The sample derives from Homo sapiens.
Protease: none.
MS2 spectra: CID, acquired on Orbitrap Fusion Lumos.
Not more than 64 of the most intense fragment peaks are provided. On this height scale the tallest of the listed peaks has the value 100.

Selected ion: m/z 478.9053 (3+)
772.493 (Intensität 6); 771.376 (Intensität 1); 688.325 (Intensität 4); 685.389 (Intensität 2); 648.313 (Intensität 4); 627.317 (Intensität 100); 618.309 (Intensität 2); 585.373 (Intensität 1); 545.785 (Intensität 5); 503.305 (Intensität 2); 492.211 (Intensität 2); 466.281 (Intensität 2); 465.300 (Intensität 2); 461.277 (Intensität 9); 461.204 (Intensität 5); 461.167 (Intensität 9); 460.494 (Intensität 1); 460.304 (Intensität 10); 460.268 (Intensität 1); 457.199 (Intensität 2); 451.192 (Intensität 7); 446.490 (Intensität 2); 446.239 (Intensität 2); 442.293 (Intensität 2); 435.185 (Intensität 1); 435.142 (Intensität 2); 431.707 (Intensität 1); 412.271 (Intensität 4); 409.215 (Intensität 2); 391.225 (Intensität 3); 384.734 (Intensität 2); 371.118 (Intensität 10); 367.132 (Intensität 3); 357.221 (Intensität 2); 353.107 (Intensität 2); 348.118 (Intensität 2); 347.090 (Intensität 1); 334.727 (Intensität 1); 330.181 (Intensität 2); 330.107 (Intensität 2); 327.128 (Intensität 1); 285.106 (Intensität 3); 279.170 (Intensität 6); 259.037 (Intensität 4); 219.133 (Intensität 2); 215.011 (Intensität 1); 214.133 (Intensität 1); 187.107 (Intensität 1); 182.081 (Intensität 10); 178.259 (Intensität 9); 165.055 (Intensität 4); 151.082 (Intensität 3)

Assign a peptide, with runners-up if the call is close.
RSLSEDVRFYY
Assignment confidence: near certain, 99%

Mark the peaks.
182.081 (y1), 357.221 (b3), 431.707 (y6(2+)), 492.211 (y3), 545.785 (b9(2+)), 618.309 (b10-18(2+)), 627.317 (b10(2+)), 648.313 (y4), 688.325 (b6)